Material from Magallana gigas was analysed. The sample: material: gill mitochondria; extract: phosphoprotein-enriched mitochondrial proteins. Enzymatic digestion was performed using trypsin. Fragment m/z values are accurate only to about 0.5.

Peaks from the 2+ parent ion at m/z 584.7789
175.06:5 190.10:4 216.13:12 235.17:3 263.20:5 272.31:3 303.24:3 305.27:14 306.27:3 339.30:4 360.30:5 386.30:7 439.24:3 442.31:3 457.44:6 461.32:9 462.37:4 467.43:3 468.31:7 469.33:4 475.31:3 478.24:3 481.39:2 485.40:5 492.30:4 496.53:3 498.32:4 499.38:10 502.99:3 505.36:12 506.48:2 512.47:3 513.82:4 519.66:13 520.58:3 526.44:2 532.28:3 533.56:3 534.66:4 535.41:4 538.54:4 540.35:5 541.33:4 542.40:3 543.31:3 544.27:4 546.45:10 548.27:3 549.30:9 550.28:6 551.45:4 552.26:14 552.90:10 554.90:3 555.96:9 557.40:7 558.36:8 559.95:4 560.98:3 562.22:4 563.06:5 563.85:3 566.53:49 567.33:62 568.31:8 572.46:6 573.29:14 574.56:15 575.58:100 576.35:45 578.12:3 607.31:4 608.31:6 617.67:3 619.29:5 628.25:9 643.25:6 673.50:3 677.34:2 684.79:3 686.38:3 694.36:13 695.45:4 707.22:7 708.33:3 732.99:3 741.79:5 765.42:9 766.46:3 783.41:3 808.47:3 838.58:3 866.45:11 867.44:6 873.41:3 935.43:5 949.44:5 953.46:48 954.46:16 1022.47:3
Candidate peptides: {"SQSTASDTLMK": "99%"}
Modified residues: none; Mass error: -0.8 ppm; Share of listed intensity explained: 31%; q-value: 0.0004; Order taken from the database: S1-Q2, T8-M10
Matched peaks:
  216.13 b_2
  303.24 b_3
  492.30 y_4
  544.27 b_6-H2O
  562.22 b_6
  575.58 prec-H2O^2
  607.31 y_5
  694.36 y_6
  695.45 y_6+i
  765.42 y_7
  766.46 y_7+i
  866.45 y_8
  867.44 y_8+i
  873.41 b_9-H2O
  935.43 y_9-H2O
  953.46 y_9
  954.46 y_9+i
  1022.47 b_10